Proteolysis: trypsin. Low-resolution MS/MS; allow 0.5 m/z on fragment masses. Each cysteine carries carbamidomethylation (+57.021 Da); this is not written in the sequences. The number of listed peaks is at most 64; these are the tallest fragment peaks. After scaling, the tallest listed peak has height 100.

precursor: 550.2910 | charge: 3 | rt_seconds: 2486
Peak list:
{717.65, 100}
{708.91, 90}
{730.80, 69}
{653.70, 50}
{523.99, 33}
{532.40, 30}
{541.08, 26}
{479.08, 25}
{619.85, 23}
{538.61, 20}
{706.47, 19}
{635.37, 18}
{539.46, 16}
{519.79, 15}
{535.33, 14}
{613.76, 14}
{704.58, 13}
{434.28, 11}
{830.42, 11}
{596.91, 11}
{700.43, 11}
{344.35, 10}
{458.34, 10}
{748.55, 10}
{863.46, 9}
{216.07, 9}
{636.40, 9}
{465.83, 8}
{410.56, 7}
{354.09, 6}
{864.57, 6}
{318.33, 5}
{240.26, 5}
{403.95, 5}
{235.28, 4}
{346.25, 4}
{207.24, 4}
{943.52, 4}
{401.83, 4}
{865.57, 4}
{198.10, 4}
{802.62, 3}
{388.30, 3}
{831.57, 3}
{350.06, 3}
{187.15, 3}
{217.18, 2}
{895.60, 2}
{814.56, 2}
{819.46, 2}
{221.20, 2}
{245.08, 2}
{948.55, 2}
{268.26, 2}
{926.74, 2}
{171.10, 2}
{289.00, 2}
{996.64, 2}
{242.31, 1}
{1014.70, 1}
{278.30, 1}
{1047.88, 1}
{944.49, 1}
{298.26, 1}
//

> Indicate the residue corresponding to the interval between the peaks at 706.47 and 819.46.
Observed 112.99, residue mass 113.08, matched to leucine or isoleucine (L/I).

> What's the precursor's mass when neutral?
That works out to 1647.851 Da: (m/z − 1.00728) × 3.

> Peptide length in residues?
It has 14 residues.

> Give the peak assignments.
y12++	717.65
y11++	653.70
y9++	532.40
y6+	706.47
y5+	635.37
b7+	830.42
y10++	596.91
b3+	344.35
b2+	216.07
y5+ M+1	636.40
y8-H2O++	465.83
y7++	410.56
y5++	318.33
b8+	943.52
b2-H2O+	198.10
b7+ M+1	831.57
y7+	819.46
y8+	948.55
b8+ M+1	944.49

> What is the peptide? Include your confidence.
SKQLEDELATMQKK
Match confidence: very strong, 99%